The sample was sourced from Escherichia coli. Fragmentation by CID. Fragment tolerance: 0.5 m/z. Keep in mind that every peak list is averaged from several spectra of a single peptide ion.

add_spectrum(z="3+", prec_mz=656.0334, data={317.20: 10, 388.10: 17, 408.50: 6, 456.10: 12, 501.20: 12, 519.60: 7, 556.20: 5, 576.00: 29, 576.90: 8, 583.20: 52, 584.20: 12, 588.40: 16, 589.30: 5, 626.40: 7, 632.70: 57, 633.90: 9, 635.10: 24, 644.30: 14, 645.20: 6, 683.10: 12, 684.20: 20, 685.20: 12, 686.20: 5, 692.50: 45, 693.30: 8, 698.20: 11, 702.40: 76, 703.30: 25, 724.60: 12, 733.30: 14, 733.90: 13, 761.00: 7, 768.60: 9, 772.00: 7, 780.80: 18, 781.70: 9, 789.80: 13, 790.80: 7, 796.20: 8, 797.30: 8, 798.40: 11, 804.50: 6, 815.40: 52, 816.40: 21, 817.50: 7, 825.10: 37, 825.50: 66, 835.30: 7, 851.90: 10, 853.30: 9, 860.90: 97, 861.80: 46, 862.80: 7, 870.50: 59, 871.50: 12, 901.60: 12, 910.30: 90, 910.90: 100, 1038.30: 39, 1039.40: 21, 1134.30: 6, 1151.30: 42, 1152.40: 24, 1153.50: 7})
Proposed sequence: LIADGIDPNELLNSLAAVK (secure)
Modified residues: none | Calculated mass: 1965.0783 Da | Protein match: DNA-binding protein H-NS (hns, P0ACF8) | Protein positions: 65-83 | Species: Escherichia coli | Order taken from the database: A3-I6, P8-E10
Peak labels: y3 = 317.20 | y4 = 388.10 | y5 = 501.20 | b10 2+ = 519.60 | b6 = 583.20 | b6 iso1 = 584.20 | y6 = 588.40 | y6 iso1 = 589.30 | b12 2+ = 632.70 | y12 2+ = 635.10 | y13 2+ = 692.50 | b7 = 698.20 | y7 = 702.40 | y7 iso1 = 703.30 | b14 2+ = 733.30 | b15-H2O 2+ = 780.80 | b15 2+ = 789.80 | y8-H2O = 797.30 | y8-NH3 = 798.40 | y8 = 815.40 | y8 iso1 = 816.40 | b16 2+ = 825.50 | b17-H2O 2+ = 851.90 | b17 2+ = 860.90 | y17 2+ = 870.50 | b18-H2O 2+ = 901.60 | b18 2+ = 910.90 | b10 = 1038.30 | b10 iso1 = 1039.40 | b11 = 1151.30 | b11 iso1 = 1152.40